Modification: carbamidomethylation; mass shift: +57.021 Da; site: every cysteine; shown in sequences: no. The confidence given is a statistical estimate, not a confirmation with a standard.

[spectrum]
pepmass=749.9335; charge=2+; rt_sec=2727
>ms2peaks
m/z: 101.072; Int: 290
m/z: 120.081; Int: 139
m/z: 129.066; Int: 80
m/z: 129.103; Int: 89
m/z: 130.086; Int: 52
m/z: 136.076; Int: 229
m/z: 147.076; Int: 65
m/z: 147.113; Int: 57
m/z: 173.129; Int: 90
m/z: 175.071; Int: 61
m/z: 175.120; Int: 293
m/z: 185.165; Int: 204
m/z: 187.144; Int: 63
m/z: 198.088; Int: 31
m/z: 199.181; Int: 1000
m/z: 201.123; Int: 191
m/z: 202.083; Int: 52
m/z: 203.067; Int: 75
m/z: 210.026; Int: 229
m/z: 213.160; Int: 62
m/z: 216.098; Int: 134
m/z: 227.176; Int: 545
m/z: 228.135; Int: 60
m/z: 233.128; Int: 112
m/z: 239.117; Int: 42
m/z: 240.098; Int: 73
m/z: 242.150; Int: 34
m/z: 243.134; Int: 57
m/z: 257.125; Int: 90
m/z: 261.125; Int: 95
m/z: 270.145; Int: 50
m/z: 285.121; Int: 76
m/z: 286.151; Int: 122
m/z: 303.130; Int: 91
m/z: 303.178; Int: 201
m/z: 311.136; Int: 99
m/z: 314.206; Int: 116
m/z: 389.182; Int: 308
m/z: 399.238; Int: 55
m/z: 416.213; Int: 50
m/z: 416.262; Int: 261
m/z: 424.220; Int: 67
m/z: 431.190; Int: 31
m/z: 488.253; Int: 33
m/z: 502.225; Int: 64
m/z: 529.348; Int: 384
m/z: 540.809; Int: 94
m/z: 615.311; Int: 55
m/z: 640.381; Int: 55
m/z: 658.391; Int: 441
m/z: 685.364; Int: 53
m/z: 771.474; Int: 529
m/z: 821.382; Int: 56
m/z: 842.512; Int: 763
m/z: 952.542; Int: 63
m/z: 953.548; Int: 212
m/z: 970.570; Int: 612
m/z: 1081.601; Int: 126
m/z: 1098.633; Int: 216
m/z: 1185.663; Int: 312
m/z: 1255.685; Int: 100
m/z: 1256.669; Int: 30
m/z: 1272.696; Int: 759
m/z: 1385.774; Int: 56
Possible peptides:
1. ILSSQQALQ(+0.98)LLQR, probability 0.99
Modified residues: deamidation on Q9
Theoretical neutral mass: 1497.8515 Da
Mass error: +0.6 ppm
Share of listed intensity explained: 74%
Source protein: Dynein axonemal heavy chain 8 (DNAH8, Q96JB1)
Organism: Homo sapiens
Stretches of unproven order: none
Fragment ions:
| m/z | ion |
|---|---|
| 101.07 | Q immonium |
| 147.08 | internal-SS-CO |
| 173.13 | internal-LS-CO |
| 175.07 | internal-SS |
| 175.12 | y1 |
| 198.09 | internal-SQ-H2O |
| 199.18 | a2 |
| 201.12 | internal-LS |
| 216.10 | internal-SQ |
| 227.18 | b2 |
| 242.15 | internal-LQ |
| 243.13 | internal-LQ(+0.98) |
| 257.13 | internal-QQ |
| 285.12 | internal-SSQ-H2O |
| 286.15 | y2-NH3 |
| 303.13 | internal-SSQ |
| 303.18 | y2 |
| 314.21 | b3 |
| 399.24 | y3-NH3 |
| 416.21 | internal-LSSQ |
| 416.26 | y3 |
| 431.19 | internal-SSQQ |
| 529.35 | y4 |
| 658.39 | y5 |
| 771.47 | y6 |
| 842.51 | y7 |
| 953.55 | y8-NH3 |
| 970.57 | y8 |
| 1081.60 | y9-NH3 |
| 1098.63 | y9 |
| 1185.66 | y10 |
| 1272.70 | y11 |
| 1385.77 | y12 |

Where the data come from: Source species: Homo sapiens. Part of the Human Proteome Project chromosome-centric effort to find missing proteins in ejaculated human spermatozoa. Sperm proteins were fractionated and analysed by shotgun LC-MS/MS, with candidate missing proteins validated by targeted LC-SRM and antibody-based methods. Conditions of this sample: material: ejaculated spermatozoa. Digestion enzyme: trypsin. The fragments were produced by HCD.